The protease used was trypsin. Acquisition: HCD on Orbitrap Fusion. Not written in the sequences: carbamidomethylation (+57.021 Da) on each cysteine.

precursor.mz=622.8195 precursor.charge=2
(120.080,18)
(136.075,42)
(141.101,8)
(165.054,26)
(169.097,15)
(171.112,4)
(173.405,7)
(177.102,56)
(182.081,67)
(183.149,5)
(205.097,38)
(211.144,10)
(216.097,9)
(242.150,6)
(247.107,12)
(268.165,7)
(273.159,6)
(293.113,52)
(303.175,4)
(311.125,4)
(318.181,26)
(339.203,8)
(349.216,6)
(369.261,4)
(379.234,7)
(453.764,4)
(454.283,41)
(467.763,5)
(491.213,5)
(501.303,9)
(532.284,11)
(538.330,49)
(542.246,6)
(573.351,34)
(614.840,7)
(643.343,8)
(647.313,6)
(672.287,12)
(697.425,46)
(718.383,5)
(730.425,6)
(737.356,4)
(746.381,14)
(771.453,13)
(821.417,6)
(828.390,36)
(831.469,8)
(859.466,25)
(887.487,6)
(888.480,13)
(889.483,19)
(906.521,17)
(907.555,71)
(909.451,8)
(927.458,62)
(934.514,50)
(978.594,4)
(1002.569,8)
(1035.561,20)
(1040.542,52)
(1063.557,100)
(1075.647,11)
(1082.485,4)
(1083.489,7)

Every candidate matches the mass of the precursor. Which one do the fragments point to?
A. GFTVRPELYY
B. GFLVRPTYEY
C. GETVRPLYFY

Which one? B, GFLVRPTYEY. Number of matched b and y ions: 5 for A, 14 for B and 3 for C.

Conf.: confident
Matched peaks:
120.08  immonium F
136.08  immonium Y
177.10  a2
182.08  y1
205.10  b2
293.11  y2-H2O
311.13  y2
318.18  b3
369.26  internal-LVR
467.76  b8++
491.21  internal-PTYE
532.28  b9++
573.35  b5
672.29  y5
771.45  b7
828.39  y6
906.52  a8
909.45  y7-H2O
927.46  y7
934.51  b8
1035.56  a9
1040.54  y8
1063.56  b9